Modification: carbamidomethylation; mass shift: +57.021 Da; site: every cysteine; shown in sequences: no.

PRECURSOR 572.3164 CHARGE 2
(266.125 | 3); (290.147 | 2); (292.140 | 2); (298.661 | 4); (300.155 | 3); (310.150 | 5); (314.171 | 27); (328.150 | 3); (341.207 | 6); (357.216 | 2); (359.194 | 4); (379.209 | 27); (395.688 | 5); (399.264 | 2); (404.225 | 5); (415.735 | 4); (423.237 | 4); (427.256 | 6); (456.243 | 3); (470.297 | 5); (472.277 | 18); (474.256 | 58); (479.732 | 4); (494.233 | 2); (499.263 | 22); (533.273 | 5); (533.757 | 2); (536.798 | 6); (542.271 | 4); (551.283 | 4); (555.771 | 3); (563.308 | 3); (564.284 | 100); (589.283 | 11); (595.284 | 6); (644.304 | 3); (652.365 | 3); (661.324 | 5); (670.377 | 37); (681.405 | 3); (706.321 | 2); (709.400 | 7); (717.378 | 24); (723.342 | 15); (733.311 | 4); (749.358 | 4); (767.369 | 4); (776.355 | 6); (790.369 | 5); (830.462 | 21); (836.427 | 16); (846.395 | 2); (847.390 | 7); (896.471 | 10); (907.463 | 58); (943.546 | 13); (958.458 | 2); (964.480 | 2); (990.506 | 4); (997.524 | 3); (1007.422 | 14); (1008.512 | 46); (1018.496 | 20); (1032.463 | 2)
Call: AELLKDPETK (0.99)
Elemental formula: C50H86N12O18
Monoisotopic mass: 1142.6183 Da
Precursor error: -0.0 ppm
Bond coverage: 8 of 9
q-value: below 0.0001
Protein match: Uncharacterized protein (MXAN_7390, Q1CVS6)
Organism: Myxococcus xanthus
Order not fixed by the main ion series: P7-E8
Annotation:
b3 314.17
internal-PET 328.15
internal-LKD 357.22
y6(2+) 359.19
a4 399.26
y7(2+) 415.74
b4 427.26
y4-H2O 456.24
internal-LLKD 470.30
y8(2+) 472.28
y4 474.26
b9(2+) 499.26
y9(2+) 536.80
parent-H2O(2+) 563.31
y5 589.28
b6-H2O 652.37
b6 670.38
y6 717.38
y7 830.46
b8 896.47
y8 943.55
b9 997.52
Likely co-fragmented peptide: LRDNPICADQESAAR (3+, m/z 572.61): y4 404.23, y6 661.32, b6 709.40, y7 776.36, y8 847.39, y9 1007.42

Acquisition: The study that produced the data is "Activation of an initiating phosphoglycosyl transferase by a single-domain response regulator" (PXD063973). This one is from Myxococcus xanthus DK 1622. Enzyme used for proteolysis: trypsin. The spectra come from Orbitrap Exploris 480, and fragmentation was by HCD.